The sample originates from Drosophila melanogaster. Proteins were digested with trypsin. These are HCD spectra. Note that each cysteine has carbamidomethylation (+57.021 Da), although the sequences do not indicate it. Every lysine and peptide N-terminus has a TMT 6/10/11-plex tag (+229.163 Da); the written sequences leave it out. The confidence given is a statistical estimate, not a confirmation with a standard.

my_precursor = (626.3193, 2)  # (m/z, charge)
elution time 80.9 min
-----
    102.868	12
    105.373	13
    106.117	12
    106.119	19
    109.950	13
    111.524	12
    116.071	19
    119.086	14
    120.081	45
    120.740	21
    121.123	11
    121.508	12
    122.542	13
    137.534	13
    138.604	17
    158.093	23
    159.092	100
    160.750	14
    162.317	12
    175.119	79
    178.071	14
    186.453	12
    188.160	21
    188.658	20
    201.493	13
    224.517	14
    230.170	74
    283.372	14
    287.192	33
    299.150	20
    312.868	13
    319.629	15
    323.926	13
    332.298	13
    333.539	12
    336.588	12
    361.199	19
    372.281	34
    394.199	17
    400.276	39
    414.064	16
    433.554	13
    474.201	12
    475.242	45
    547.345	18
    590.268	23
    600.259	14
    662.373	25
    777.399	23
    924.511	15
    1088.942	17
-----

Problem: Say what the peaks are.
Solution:
* 175.12 = y(1)
* 361.20 = y(2)
* 475.24 = y(3)
* 590.27 = y(4)
* 287.19 = b(1)
* 400.28 = b(2)
* 547.35 = b(3)
* 662.37 = b(4)
* 777.40 = b(5)
* 158.09 = y(1)-NH3
* 372.28 = a(2)
* 120.08 = F immonium
* 159.09 = W immonium
* 230.17 = whole tag

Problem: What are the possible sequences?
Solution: GLFDDNWR
Estimated probability: 99%

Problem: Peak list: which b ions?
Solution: b1, b2, b3, b4 and b5.

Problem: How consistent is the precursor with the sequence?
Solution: The deviation from the calculated m/z of 626.3196 is -0.5 ppm.

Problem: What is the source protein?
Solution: Lethal (3) 80Fj, isoform A (l(3)80Fj, Q7PLL6), residues 1781 to 1788.